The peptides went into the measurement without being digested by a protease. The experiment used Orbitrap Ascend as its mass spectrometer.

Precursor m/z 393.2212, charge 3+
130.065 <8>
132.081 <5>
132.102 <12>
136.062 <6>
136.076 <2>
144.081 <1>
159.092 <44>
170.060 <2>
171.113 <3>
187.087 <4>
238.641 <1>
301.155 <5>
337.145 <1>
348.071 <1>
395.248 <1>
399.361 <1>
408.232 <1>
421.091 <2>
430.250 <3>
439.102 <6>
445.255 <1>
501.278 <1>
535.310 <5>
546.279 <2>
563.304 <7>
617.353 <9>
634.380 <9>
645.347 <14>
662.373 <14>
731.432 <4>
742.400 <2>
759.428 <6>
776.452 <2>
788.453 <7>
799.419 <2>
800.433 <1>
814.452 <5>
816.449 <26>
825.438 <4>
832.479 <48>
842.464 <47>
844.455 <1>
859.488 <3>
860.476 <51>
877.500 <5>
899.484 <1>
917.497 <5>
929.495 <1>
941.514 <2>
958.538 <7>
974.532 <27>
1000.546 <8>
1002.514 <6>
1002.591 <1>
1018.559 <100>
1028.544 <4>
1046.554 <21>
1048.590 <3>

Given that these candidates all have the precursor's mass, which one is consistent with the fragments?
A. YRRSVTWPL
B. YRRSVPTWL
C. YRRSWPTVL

The answer is B. Compare the matched b and y ions: 5 for A, 7 for B and 4 for C.

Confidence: 0.99
Fragment assignments: 132.102 = y1 | 136.076 = Y immonium | 159.092 = W immonium | 238.641 = b3^2 | 535.310 = a4 | 546.279 = b4-NH3 | 563.304 = b4 | 634.380 = a5 | 645.347 = b5-NH3 | 662.373 = b5 | 731.432 = a6 | 742.400 = b6-NH3 | 759.428 = b6 | 832.479 = a7 | 842.464 = b7-H2O | 860.476 = b7 | 1018.559 = a8 | 1028.544 = b8-H2O | 1046.554 = b8